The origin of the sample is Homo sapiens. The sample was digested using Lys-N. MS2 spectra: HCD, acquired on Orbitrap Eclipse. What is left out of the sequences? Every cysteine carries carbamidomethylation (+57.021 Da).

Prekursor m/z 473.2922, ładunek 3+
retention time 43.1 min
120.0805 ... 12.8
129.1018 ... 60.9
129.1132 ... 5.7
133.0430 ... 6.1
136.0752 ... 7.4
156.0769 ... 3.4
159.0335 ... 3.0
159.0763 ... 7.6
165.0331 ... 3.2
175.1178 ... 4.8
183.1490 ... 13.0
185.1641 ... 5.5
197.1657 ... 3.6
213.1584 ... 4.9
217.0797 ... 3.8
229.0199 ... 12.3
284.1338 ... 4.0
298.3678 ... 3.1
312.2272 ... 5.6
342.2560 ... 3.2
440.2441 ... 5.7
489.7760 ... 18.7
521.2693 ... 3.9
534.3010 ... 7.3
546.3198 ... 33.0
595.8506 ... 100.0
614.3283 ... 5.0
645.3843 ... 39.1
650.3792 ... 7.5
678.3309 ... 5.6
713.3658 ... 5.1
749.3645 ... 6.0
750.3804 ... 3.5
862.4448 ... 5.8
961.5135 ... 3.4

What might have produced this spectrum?
#1 KVVLVLAGRYSGR, probability 99%

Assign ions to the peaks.
mz,ion
595.8506,y11^2+
645.3843,y12^2+
546.3198,y10^2+
489.7760,y9^2+
136.0752,Imm-Y
749.3645,y7-NH3
862.4448,y8-NH3
440.2441,y8^2+
129.1132,Imm-R
312.2272,VVL internal
678.3309,y6-NH3
185.1641,VL-CO internal
213.1584,VL internal
175.1178,y1
961.5135,y9-NH3

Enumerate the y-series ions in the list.
y1, y8, y9, y10, y11 and y12.

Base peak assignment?
That's y11^2+ at m/z 595.8506, in other words the last 11 residues (VLVLAGRYSGR), charge 2+.

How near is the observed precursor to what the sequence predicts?
The theoretical value, m/z 473.2928, yields a relative error of -1.2 ppm.

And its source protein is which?
Large ribosomal subunit protein eL27 (RPL27, P61353), residues 9 to 21.